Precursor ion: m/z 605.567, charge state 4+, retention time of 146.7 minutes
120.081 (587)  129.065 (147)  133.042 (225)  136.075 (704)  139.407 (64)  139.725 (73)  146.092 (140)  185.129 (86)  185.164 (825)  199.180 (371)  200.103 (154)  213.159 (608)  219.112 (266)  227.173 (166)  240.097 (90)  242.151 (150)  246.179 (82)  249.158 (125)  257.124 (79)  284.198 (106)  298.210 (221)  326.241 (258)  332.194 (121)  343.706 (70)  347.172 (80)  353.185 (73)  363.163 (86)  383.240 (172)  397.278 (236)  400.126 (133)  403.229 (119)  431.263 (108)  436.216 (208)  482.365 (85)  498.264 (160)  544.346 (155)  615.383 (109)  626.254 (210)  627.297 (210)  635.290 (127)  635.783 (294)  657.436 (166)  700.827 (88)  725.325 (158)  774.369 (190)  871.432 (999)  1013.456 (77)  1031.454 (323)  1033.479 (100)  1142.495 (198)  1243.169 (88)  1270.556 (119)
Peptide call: LVLIAFAQYLQQC[+57.0215]PFEDHVK
Estimated confidence: 99%
PTMs: carbamidomethylation on C13
Molecular formula: C113H171N27O30S
Bond coverage: 11 of 19
Protein: Albumin (ALB, P02768)
Precursor neutral mass: 2418.239 Da
Specificity: one end was not made by the enzyme
Marked peaks: {"imm. F": 120.081, "imm. C(cam)": 133.042, "imm. Y": 136.075, "internal IA": 185.129, "a2": 185.164, "internal LI-CO": 199.180, "internal AQ": 200.103, "b2": 213.159, "internal AF": 219.112, "internal LI": 227.173, "internal LQ": 242.151, "y2": 246.179, "internal QQ": 257.124, "internal LIA": 298.210, "b3": 326.241, "internal IAF": 332.194, "internal AQY": 363.163, "y3": 383.240, "internal VLIA": 397.278, "internal IAFA": 403.229, "y7++": 436.216, "y4": 498.264, "internal PFEDH": 626.254, "y5": 627.297, "y10-H2O++": 635.290, "y10-NH3++": 635.783, "b6": 657.436, "y11++": 700.827, "internal PFEDHV": 725.325, "y6": 774.369, "y7": 871.432, "y8-H2O": 1013.456, "y8": 1031.454, "y9-NH3": 1142.495, "y10-NH3": 1270.556}

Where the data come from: Source species: Homo sapiens. Sample details: material: L-PRF conditioned medium; extract: conditioned medium, 3 kDa ultrafiltration. The enzyme used for digestion was trypsin. Acquisition: HCD on LTQ Orbitrap Elite.